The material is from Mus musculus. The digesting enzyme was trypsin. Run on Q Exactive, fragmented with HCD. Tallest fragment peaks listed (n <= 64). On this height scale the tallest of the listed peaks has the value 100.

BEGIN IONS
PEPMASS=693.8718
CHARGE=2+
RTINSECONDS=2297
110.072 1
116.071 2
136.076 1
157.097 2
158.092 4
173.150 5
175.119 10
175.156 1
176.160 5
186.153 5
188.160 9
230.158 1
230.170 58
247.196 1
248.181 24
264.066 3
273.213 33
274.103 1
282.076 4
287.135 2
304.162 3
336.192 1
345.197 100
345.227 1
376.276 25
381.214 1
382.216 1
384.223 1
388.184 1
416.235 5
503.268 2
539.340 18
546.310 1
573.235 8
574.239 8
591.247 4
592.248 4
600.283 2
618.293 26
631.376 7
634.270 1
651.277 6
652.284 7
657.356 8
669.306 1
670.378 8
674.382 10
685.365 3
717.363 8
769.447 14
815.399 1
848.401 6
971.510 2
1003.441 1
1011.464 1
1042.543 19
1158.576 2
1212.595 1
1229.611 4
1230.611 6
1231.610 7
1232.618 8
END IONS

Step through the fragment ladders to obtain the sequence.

The precursor at m/z 693.8718, charge 2+, has a neutral mass of 1385.729 Da.

y ions in order from the C-terminus, measured from water plus a proton (19.018):
y1 376.276: +357.258 = K(+229.16)
y2 539.340: +163.064 = Y
y3 670.378: +131.038 = M
y4 769.447: +99.069 = V
y6 971.510: +202.063 = a gap that fits A + M, or D + S (order open)
y7 1042.543: +71.033 = A
Taking the last y ion from MH+ leaves 344.19 = a gap consistent with D, after taking off the terminal +229.16

b series, N-terminal end first, starting from the mass of a proton (1.007):
b1 345.197: +344.190 = a gap consistent with D, after taking off the terminal +229.16
b2 416.235: +71.038 = A
b3 503.268: +87.033 = S
b4 618.293: +115.025 = D
b5 717.363: +99.070 = V
b6 848.401: +131.038 = M
b7 1011.464: +163.063 = Y
From the final b ion to the full peptide (MH+, water subtracted): 357.26 = K(+229.16)

Reading, N- to C-terminus: [344.190]ASDVMYK[+229.1629] (unresolved stretches are given as masses).

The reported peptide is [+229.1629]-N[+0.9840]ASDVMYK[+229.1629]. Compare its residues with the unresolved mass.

[+229.1629]-N[+0.9840] weighs 344.190, for the gap of 344.190.
The peptide's calculated mass is 1385.727 Da.

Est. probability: 0.99
Peak annotations:
  136.076 immonium Y
  230.170 tag ion
  274.103 ASD internal
  345.197 b1
  376.276 y1
  416.235 b2
  503.268 b3
  539.340 y2
  600.283 b4-H2O
  618.293 b4
  670.378 y3
  717.363 b5
  769.447 y4
  848.401 b6
  971.510 y6
  1011.464 b7
  1042.543 y7